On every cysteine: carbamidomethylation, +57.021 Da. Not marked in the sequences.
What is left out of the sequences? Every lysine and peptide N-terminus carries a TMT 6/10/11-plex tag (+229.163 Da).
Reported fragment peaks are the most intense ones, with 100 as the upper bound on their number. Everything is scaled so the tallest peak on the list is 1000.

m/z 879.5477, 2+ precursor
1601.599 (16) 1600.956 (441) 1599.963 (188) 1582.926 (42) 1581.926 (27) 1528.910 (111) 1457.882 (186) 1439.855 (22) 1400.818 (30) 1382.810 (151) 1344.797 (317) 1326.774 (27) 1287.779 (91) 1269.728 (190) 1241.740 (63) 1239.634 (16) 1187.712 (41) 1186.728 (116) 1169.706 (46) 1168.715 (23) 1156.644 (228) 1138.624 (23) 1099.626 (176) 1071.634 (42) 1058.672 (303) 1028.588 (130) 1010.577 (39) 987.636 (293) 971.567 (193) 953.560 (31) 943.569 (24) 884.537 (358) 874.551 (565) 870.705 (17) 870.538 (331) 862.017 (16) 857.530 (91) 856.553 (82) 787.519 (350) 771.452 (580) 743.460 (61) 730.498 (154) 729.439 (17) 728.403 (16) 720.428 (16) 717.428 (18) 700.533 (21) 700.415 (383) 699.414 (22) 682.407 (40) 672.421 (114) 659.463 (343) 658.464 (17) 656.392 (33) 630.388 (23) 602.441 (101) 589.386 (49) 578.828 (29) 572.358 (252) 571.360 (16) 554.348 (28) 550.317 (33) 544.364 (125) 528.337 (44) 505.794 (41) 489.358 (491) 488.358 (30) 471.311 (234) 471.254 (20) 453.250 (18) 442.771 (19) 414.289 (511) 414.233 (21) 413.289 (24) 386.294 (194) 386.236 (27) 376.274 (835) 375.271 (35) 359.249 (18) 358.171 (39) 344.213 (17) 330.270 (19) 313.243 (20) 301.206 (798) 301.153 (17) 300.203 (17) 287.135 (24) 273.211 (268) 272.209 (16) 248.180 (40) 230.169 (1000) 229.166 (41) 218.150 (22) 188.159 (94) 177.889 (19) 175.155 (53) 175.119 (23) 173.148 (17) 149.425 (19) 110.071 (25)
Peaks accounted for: 376.274 = y(1) | 489.358 = y(2) | 602.441 = y(3) | 659.463 = y(4) | 730.498 = y(5) | 787.519 = y(6) | 874.551 = y(7) | 987.636 = y(8) | 1058.672 = y(9) | 1186.728 = y(10) | 1287.779 = y(11) | 1344.797 = y(12) | 1457.882 = y(13) | 729.439 = y(13)^2 | 301.206 = b(1) | 414.289 = b(2) | 471.311 = b(3) | 572.358 = b(4) | 700.415 = b(5) | 771.452 = b(6) | 884.537 = b(7) | 971.567 = b(8) | 1028.588 = b(9) | 1099.626 = b(10) | 1156.644 = b(11) | 1269.728 = b(12) | 1382.810 = b(13) | 359.249 = y(1)-17 | 857.530 = y(7)-17 | 1168.715 = y(10)-18 | 1169.706 = y(10)-17 | 554.348 = b(4)-18 | 682.407 = b(5)-18 | 953.560 = b(8)-18 | 1010.577 = b(9)-18 | 273.211 = a(1) | 386.294 = a(2) | 544.364 = a(4) | 672.421 = a(5) | 743.460 = a(6) | 943.569 = a(8) | 1071.634 = a(10) | 1241.740 = a(12) | 870.538 = prec-18^2 | 287.135 = int(GTQ) | 358.171 = int(GTQA) | 414.233 = int(TQAL) | 230.169 = whole tag
Top hit: AIGTQALSGAGILK
Probability correct: 99%
Also possible: none in contention
Modifications: only the fixed ones | Calculated mass: 1757.0817 Da | Error: -0.5 ppm | Bond coverage: 13 of 13 | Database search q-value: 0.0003 | Organism: Gallus gallus | Precursor neutral mass: 1757.081 Da

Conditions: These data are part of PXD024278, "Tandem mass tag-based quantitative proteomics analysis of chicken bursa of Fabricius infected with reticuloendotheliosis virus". The origin of the sample is Gallus gallus. The study examines how reticuloendotheliosis virus infection changes the proteome of the chicken bursa of Fabricius over time. Uninfected control chickens were compared with chickens 7, 14, 21 and 28 days after intraperitoneal infection, three chickens per group, using TMT labelling with all groups pooled in each multiplexed set. Experimental condition: strain: specific-pathogen-free chicken; material: bursa of Fabricius; fraction: 5. Proteins were cut into peptides with trypsin. Fragmentation by HCD; spectra measured on Q Exactive Plus.